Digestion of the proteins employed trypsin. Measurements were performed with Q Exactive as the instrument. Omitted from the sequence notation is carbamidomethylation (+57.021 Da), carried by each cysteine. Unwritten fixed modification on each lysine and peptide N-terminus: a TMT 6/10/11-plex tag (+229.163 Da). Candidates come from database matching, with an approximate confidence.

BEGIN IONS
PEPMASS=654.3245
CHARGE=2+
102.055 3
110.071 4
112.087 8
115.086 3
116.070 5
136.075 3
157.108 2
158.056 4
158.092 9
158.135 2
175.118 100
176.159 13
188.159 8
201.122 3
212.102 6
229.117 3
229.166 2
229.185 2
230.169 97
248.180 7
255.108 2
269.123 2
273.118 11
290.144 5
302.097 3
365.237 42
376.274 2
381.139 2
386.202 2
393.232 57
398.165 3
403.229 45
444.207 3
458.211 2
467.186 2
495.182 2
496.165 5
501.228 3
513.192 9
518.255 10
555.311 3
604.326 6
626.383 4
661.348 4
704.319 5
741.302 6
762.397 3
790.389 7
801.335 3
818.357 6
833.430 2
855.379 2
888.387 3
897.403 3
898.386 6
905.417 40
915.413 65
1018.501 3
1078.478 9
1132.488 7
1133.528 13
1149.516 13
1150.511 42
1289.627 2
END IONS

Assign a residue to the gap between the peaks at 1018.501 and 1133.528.
Taking the difference yields 115.027, in agreement with aspartate (D), residue mass 115.027.

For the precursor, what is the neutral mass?
1306.634 Da, calculated as (m/z − 1.00728) × 2.

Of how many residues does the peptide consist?
Length: 9 residues.

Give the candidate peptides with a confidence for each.
YPNGEDIDR
How sure: 99%
Alternatives: nothing close

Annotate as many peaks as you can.
102.055 is imm E | 112.087 is imm R-NH3 | 136.075 is imm Y | 157.108 is y1-H2O | 158.092 is y1-NH3 | 175.118 is y1 | 201.122 is internal DI-CO | 212.102 is internal PN | 229.117 is internal DI | 230.169 is tag ion | 269.123 is internal PNG | 273.118 is y2-NH3 | 290.144 is y2 | 302.097 is internal GED | 365.237 is a1 | 386.202 is y3-NH3 | 393.232 is b1 | 398.165 is internal PNGE | 403.229 is y3 | 458.211 is y8^2 | 501.228 is y4-NH3 | 513.192 is internal PNGED | 518.255 is y4 | 604.326 is b3 | 661.348 is b4 | 704.319 is y6 | 762.397 is a5 | 790.389 is b5 | 801.335 is y7-NH3 | 818.357 is y7 | 888.387 is b6-NH3 | 897.403 is y8-H2O | 898.386 is y8-NH3 | 905.417 is b6 | 915.413 is y8 | 1018.501 is b7 | 1133.528 is b8

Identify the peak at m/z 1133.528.
What appears at m/z 1133.528 is b8, namely the first 8 residues (YPNGEDID), charge 1+.

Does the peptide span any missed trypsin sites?
No missed cleavages.

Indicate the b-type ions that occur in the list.
b1, b3, b4, b5, b6, b7 and b8.

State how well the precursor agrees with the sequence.
The calculated m/z comes out at 654.3251, for an error of -0.9 ppm.